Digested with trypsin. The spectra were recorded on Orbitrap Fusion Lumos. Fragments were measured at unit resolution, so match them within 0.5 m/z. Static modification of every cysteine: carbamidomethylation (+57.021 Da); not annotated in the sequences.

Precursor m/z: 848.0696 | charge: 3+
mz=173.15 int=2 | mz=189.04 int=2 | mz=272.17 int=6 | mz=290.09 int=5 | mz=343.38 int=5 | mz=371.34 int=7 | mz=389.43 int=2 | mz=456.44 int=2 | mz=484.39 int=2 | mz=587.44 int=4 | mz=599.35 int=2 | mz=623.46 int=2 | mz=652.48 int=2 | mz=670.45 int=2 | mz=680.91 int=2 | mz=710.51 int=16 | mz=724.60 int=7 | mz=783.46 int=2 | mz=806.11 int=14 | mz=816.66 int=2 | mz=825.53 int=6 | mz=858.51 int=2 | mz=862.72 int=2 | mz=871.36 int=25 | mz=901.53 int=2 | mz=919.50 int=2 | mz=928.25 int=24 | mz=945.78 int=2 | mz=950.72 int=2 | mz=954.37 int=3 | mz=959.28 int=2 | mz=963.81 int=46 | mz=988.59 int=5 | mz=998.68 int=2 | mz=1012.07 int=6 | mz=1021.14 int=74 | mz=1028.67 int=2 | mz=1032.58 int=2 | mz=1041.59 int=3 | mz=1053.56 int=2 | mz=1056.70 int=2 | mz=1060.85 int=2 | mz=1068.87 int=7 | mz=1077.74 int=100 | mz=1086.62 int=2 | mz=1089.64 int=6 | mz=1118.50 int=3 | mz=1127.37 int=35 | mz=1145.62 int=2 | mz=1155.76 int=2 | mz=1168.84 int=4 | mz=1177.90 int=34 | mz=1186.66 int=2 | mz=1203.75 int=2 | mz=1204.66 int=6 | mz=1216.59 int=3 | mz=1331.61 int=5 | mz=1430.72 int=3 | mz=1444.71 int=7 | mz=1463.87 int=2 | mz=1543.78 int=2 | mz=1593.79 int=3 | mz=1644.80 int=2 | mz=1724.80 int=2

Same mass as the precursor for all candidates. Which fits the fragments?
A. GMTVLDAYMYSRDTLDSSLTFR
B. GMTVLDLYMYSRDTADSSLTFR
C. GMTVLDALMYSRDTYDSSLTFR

Pick C, GMTVLDALMYSRDTYDSSLTFR. Matching b and y ions: 14 for A, 13 for B and 20 for C.

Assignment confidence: 0.99
Ion assignments:
* 623.46 = y5
* 710.51 = y6
* 825.53 = y7
* 988.59 = y8
* 1089.64 = y9
* 1204.66 = y10
* 680.91 = y11^2
* 724.60 = y12^2
* 806.11 = y13^2
* 871.36 = y14^2
* 928.25 = y15^2
* 963.81 = y16^2
* 1021.14 = y17^2
* 1077.74 = y18^2
* 1127.37 = y19^2
* 1177.90 = y20^2
* 290.09 = b3
* 389.43 = b4
* 1186.66 = y10-H2O
* 1430.72 = y12-NH3
* 1593.79 = y13-NH3
* 1012.07 = y17-H2O^2
* 1168.84 = y20-H2O^2
* 272.17 = b3-H2O
* 371.34 = b4-H2O
* 783.46 = b8-H2O